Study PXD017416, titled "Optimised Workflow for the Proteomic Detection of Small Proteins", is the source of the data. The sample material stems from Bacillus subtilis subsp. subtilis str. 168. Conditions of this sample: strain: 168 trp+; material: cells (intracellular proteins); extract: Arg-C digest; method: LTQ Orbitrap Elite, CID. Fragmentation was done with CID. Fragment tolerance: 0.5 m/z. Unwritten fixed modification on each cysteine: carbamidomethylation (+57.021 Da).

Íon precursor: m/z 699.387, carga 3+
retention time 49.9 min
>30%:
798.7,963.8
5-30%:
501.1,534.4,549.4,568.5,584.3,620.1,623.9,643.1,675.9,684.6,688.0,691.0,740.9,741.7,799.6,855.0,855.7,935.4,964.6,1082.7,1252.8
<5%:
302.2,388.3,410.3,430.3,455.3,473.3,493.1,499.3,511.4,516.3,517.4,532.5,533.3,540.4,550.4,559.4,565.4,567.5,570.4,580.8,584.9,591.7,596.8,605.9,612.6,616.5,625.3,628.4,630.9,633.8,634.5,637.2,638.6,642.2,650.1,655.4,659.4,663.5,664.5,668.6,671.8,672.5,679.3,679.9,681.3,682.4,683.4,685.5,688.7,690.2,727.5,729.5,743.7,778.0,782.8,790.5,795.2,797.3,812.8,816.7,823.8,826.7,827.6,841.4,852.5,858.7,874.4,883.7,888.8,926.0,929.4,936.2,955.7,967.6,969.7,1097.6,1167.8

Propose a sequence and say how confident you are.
{"AVGCIDIEAPVIDNLKAVAK": "confident, 99%"}

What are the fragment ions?
516.3,y_5
620.1,y_12(2+) or b_12(2+)
643.1,y_18(3+)
675.9,y_19(3+) or y_13-17(2+)
684.6,y_13(2+)
729.5,b_7
740.9,y_14(2+)
798.7,y_15(2+)
855.0,y_16(2+) or b_16(2+)
929.4,b_9
935.4,y_17(2+)
963.8,y_18(2+)
1167.8,y_11

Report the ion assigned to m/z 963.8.
At m/z 963.8 the ion is y_18(2+), which denotes the last 18 residues (GCIDIEAPVIDNLKAVAK), charge 2+.

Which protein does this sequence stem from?
Fructose-1,6-bisphosphatase class 2 (glpX, Q03224), residues 129 to 148.

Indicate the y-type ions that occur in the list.
y5, y11, y13, y14, y15, y17 and y18.